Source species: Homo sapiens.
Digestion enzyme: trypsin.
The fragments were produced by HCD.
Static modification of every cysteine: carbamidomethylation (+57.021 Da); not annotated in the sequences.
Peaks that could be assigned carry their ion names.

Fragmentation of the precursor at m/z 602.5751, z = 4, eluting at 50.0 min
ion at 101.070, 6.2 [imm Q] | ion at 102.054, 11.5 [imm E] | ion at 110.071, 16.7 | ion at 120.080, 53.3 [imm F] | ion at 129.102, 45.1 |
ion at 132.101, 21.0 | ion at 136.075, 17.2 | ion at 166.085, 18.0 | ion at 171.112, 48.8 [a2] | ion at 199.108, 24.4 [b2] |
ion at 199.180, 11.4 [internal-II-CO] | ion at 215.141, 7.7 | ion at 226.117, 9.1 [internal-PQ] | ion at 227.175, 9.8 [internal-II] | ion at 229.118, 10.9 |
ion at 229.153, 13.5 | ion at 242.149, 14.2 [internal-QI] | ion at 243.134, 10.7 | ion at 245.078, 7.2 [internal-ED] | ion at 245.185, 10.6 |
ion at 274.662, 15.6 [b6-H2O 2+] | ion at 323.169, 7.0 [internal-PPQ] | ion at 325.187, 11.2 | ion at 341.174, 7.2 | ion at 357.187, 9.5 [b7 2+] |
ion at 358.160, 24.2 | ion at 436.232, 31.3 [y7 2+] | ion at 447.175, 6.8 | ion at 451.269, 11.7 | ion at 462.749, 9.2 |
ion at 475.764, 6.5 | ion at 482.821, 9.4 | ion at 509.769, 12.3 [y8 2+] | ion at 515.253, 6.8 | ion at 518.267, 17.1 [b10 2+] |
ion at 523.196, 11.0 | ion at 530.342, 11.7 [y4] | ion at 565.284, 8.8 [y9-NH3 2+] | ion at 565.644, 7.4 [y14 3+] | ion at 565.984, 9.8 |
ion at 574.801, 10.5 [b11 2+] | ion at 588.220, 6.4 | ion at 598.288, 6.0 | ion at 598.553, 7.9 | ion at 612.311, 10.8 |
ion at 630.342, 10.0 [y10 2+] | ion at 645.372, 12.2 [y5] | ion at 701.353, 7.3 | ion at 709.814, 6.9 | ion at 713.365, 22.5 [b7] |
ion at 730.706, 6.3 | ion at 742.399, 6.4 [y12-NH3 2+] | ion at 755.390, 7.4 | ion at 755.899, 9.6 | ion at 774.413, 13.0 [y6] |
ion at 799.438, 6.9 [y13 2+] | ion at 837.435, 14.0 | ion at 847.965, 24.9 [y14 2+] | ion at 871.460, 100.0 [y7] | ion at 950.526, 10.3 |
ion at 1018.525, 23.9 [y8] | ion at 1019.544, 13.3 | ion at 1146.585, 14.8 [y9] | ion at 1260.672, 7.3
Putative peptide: TPPKAAM(ox)PPQIIQFPEDQKVR
Confidence in the match: confident, 99%
Formula: C108H175N29O31S
Theoretical neutral mass: 2406.2730 Da
Precursor error: -0.7 ppm
Share of listed intensity explained: 58%
Cleavages seen: 11 of 20
From protein: Myosin light chain kinase, smooth muscle (MYLK, Q15746)
Residues: 1230-1250
Order not fixed by the main ion series: T1-P2, P3-M7, P9-Q10, Q18-R21